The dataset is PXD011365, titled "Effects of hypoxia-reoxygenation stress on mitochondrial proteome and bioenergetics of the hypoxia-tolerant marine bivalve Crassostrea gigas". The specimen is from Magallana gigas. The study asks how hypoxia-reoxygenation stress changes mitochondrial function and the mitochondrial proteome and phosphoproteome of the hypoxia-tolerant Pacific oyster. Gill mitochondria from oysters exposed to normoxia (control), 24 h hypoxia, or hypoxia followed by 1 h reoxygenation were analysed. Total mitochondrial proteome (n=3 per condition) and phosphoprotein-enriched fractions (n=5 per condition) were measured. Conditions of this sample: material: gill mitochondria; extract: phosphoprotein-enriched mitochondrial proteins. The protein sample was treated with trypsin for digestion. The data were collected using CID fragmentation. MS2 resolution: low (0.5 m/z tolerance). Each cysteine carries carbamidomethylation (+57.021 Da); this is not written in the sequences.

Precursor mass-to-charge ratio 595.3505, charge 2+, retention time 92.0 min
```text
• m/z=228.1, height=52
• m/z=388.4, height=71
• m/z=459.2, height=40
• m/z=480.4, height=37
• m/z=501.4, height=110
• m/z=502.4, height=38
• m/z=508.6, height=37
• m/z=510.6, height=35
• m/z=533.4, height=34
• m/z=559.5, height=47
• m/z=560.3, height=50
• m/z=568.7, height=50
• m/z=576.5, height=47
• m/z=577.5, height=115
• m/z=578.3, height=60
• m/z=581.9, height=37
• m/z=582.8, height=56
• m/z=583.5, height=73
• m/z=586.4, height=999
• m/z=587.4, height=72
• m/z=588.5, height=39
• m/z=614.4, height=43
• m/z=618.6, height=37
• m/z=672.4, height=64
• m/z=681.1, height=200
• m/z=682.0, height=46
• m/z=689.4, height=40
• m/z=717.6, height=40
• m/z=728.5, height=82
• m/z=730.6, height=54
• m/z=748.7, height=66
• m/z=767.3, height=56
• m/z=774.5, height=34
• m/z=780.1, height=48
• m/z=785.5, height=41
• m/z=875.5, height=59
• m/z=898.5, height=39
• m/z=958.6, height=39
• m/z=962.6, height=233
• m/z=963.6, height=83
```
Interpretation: INSFNILIQK, 99%
Modified residues: none
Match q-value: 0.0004
Measured neutral mass: 1188.686 Da
Order taken from the database: I1-N2, I8-K10
Fragment ions: 228.1 [b2] | 388.4 [y3] | 501.4 [y4] | 502.4 [y4 isotope] | 586.4 [prec-H2O^2+] | 614.4 [y5] | 672.4 [b6-NH3] | 689.4 [b6] | 728.5 [y6] | 774.5 [a7] | 785.5 [b7-NH3] | 875.5 [y7] | 898.5 [b8-NH3] | 962.6 [y8] | 963.6 [y8 isotope]